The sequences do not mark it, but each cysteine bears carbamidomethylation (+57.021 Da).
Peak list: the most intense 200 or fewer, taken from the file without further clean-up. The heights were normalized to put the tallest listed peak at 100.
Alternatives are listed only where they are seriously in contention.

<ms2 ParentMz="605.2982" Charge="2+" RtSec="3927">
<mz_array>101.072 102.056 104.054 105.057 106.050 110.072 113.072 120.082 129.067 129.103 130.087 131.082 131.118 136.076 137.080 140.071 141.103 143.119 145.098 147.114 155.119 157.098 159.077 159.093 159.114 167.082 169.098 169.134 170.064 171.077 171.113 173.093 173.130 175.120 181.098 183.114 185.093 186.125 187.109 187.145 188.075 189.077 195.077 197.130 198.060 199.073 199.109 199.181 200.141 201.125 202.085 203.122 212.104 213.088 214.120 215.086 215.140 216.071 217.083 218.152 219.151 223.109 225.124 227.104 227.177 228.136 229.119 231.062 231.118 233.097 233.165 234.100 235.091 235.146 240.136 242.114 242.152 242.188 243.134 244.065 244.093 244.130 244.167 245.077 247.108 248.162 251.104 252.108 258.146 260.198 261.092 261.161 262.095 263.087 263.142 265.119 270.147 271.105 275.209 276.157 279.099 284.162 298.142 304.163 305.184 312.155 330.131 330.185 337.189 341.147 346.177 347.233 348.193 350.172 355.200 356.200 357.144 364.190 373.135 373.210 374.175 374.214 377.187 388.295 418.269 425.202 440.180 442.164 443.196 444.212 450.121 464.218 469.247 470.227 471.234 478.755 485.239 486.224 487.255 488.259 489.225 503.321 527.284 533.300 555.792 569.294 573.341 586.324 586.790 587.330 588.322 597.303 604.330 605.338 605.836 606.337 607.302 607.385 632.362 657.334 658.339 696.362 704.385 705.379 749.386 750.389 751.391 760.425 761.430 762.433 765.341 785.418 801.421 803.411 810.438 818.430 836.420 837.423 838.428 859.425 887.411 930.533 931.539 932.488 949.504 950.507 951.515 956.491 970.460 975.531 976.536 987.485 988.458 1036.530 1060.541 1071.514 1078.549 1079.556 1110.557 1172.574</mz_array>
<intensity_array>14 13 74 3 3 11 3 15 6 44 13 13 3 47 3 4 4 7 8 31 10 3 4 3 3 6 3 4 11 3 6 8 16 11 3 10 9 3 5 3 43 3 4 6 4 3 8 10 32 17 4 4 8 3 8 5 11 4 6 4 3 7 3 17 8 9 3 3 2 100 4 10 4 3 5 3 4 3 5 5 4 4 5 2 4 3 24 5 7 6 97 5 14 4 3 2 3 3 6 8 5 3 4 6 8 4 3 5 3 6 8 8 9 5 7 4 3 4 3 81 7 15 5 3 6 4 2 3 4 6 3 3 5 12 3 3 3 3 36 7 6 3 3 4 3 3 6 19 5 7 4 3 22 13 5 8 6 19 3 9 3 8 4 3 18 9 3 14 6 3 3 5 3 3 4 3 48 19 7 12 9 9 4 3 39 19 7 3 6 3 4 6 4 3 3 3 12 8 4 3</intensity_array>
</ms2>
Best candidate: MELSYVNPEK
Chance of being right: 99%
PTMs: none
Formula: C53H84N12O18S
Calculated mass: 1208.5747 Da
Backbone bonds with an ion: 9 of 9
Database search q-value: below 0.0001
Protein match: Altered inheritance of mitochondria protein 18, mitochondrial (CAALFM_C307940WA, A0A1D8PKW5)
Species: Candida albicans
Observed mass: 1208.582 Da
Identified fragments:
ion	m/z
y1	147.11
y2	276.16
y3	373.21
y4	487.26
y5	586.32
y6	749.39
y7	836.42
y8	949.50
y9	1078.55
b2	261.09
b3	374.18
y1-H2O	129.10
y1-NH3	130.09
y2-H2O	258.15
y3-H2O	355.20
y4-H2O	469.25
y4-NH3	470.23
y5-NH3	569.29
y9-H2O	1060.54
b4-H2O	443.20
a2	233.10
a3	346.18
int LS-CO	173.13
int LS-H2O	183.11
int VN-CO	186.13
int PE-CO	199.11
int LS	201.13
int NP	212.10
int VN	214.12
int EL-CO	215.14
int SY-CO	223.11
int EL-H2O	225.12
int PE	227.10
int YV-CO	235.15
int EL	243.13
int SY	251.10
int YV	263.14
int NPE	341.15
int SYV	350.17
int LSY	364.19
int YVN	377.19
int SYVN	464.22
immonium E	102.06
immonium M	104.05
immonium Y	136.08
immonium M isotope	105.06
immonium Y isotope	137.08
a2 isotope	234.10
int SY isotope	252.11
b2 isotope	262.10
y3 isotope	374.21
y4-NH3 isotope	471.23
y4 isotope	488.26
y5 isotope	587.33
y6 isotope	750.39
y6 2nd isotope	751.39
y7 isotope	837.42
y7 2nd isotope	838.43
y8 isotope	950.51
y8 2nd isotope	951.52
y9 isotope	1079.56

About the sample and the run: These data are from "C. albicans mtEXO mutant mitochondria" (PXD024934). Taxon: Candida albicans. Sample conditions: material: isolated mitochondria; extract: FASP trypsin digest. Cleaved with trypsin. Fragment spectra were generated by HCD and measured on LTQ Orbitrap Elite.